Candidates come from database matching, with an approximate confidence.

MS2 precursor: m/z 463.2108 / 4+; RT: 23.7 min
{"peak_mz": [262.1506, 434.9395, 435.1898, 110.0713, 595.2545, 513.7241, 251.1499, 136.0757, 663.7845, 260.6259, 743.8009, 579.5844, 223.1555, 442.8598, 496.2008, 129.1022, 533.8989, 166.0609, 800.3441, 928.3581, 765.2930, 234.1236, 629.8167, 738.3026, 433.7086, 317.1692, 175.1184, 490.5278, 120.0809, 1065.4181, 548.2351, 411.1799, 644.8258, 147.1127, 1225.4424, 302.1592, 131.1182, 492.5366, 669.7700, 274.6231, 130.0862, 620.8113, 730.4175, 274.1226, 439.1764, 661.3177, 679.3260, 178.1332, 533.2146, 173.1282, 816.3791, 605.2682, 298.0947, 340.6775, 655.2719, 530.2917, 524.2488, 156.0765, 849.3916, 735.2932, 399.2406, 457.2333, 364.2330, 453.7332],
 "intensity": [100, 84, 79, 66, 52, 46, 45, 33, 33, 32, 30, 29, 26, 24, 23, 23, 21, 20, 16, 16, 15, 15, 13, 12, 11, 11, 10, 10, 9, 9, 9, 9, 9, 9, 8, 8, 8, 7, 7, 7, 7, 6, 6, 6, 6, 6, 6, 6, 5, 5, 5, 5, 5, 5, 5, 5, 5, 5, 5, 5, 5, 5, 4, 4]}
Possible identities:
#1 IHLC(cam)HYC(cam)GERFDSR - 0.99
Modified residues: carbamidomethylation on C4 and carbamidomethylation on C7 | Precursor mass error: -0.4 ppm | Explained intensity: 68% | Bond coverage: 10 of 13 | Neutral mass: 1848.814 Da | Residues whose order the peaks leave open: C4-H5, G8-E9, F11-D12
Identified fragments:
  110.0713 imm(H)
  120.0809 imm(F)
  136.0757 imm(Y)
  175.1184 y1
  223.1555 a2
  251.1499 b2
  262.1506 y2
  274.1226 LC(cam) internal
  298.0947 C(cam)H internal
  340.6775 y5++
  364.2330 b3
  411.1799 HLC(cam) internal
  433.7086 y7++
  434.9395 y13++++
  435.1898 y13++++ iso1
  442.8598 b10+++
  496.2008 y11+++
  513.7241 y8++
  524.2488 y4
  533.8989 y12+++
  548.2351 HLC(cam)H internal
  579.5844 y13+++
  595.2545 y9++
  661.3177 b5
  735.2932 y11-NH3++
  743.8009 y11++
  800.3441 y12++
  849.3916 y7-NH3

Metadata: Sample conditions: run type: standard. Fragmentation was done with HCD. The peptides are synthetic standards.